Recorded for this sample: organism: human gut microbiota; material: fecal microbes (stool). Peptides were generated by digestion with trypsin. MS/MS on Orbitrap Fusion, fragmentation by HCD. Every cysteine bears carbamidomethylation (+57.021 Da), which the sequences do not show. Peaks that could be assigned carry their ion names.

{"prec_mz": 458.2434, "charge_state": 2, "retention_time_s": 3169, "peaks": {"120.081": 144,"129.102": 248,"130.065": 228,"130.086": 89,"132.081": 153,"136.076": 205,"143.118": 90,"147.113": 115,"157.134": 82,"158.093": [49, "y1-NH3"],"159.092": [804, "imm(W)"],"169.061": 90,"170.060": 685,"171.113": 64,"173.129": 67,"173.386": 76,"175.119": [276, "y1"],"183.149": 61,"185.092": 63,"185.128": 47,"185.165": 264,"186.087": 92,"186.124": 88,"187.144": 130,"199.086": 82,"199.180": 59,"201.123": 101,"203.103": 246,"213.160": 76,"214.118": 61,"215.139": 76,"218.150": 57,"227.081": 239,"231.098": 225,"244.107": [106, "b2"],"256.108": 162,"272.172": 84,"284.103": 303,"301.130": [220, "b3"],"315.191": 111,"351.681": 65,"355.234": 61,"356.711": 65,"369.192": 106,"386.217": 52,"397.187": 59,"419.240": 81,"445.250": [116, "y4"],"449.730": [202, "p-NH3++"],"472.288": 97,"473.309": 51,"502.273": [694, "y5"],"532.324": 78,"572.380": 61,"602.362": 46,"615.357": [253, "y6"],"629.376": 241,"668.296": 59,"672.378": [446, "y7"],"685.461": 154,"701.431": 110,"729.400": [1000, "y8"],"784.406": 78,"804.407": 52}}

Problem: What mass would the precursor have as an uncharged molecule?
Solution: Computed: 914.472 Da. Method: (m/z − 1.00728) × 2.

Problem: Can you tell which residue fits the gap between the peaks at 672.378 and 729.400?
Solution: The peaks are 57.022 apart, matching glycine (G) with residue mass 57.021.

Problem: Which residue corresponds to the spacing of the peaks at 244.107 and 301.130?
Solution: Observed difference: 57.023. Matching residue: glycine (G). Residue mass: 57.021.

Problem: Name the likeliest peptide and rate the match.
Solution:
#1 WGGLGGNVR [99%]

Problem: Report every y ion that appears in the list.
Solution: y1, y4, y5, y6, y7 and y8.

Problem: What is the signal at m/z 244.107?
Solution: The ion b2 gives the peak at m/z 244.107; it corresponds to the first 2 residues (WG), charge 1+.

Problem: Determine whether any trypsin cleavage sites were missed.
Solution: Missed sites: 0.

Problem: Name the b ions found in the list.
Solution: b2 and b3.